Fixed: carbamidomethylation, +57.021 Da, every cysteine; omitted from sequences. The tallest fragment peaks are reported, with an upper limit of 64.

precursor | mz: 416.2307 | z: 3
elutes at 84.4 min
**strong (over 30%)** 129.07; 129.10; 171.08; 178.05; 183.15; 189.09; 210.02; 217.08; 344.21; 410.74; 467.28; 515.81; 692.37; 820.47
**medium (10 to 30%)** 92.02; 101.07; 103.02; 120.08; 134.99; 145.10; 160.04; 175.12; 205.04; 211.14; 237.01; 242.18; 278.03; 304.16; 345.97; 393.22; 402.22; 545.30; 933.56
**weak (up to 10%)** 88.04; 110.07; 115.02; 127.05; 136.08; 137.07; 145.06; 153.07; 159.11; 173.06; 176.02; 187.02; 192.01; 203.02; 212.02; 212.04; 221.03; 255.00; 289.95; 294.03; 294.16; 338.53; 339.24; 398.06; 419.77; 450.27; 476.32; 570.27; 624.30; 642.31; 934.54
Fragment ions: immonium D 88.04, immonium Q 101.07, immonium F 120.08, y1 175.12, a2 189.09, b2 217.08, y2 304.16, int PLK 339.24, y8+++ 344.21, y6-NH3++ 402.22, y6++ 410.74, y7++ 467.28, y8++ 515.81, y4 545.30, y5 692.37, y6 820.47, y7 933.56
Rank 1: TDPLKFQIER
Reliability: 99%
Intensity explained: 42%
Bond coverage: 7 of 9
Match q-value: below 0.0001
Taxon: Homo sapiens
Neutral mass: 1245.670 Da

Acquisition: Species listed for the study: Homo sapiens and Mus musculus. The digesting enzyme was trypsin. Spectrometer: Q Exactive.